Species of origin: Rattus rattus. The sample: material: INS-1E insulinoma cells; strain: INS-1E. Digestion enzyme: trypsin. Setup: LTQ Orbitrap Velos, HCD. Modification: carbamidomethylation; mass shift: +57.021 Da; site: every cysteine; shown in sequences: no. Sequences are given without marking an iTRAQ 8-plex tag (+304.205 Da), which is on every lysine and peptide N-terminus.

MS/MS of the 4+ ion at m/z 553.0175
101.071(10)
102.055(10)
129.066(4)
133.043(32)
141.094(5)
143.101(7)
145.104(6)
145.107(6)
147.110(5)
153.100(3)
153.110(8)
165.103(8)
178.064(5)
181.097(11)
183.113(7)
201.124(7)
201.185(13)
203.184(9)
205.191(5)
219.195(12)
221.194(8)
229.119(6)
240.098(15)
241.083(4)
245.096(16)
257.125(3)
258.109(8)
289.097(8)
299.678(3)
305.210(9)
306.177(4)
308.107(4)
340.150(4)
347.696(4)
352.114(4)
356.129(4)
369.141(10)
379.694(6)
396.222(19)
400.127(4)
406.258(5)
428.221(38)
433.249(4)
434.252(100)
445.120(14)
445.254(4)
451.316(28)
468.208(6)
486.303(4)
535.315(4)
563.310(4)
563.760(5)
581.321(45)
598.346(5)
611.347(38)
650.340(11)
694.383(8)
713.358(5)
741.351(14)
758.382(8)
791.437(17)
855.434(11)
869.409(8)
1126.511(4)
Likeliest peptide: EFCQQEVEPM(ox)CK
P(correct): 99%
PTMs: oxidation on M10; Elemental formula: C79[13C]14H149N23[15N]2O30S3; Precursor mass error: -3.0 ppm; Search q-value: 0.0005; Neutral mass: 2208.041 Da
Explained peaks: Q immonium 101.07, E immonium 102.06, C(cam) immonium 133.04, int(EV-CO) 201.12, int(EV) 229.12, int(QE-H2O) 240.10, int(PM(ox)) 245.10, int(QQ) 257.13, int(QE) 258.11, int(CQ) 289.10, intact tag 305.21, y2++ 306.18, int(FC) 308.11, y3-CH4SO++ 347.70, y3++ 379.69, y4-CH4SO++ 396.22, a1 406.26, y4++ 428.22, b1 434.25, y1 451.32, b2-H2O 563.31, b2 581.32, y2 611.35, y3-CH4SO 694.38, a3 713.36, b3 741.35, y3 758.38, y4-CH4SO 791.44, y4 855.43, b4 869.41, b6 1126.51